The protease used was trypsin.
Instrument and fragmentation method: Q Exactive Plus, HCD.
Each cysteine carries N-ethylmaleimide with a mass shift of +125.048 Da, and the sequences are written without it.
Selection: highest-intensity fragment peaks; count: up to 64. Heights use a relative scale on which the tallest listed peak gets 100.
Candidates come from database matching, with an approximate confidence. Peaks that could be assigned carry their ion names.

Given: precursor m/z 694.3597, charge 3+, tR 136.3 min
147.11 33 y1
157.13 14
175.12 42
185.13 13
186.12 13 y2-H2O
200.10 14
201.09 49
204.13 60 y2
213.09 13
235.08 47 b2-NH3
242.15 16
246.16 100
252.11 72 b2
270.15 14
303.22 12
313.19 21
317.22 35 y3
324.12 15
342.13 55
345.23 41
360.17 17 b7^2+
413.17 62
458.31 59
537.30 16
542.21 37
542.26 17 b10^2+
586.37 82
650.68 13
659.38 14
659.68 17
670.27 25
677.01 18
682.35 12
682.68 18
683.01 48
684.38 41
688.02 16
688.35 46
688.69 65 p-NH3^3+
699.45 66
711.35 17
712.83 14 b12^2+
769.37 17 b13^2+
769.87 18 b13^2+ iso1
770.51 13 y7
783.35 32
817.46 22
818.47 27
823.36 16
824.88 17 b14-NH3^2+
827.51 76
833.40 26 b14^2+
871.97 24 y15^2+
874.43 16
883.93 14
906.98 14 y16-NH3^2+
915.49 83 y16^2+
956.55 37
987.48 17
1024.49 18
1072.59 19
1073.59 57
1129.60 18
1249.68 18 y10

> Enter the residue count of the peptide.
18 amino acid residues.

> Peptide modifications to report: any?
None to report.

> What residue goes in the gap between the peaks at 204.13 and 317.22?
With a residue mass of 113.08, leucine or isoleucine (L/I) matches the gap of 113.09.

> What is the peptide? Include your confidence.
NHSATHALNHCLLQVLGK
Reliability: 99%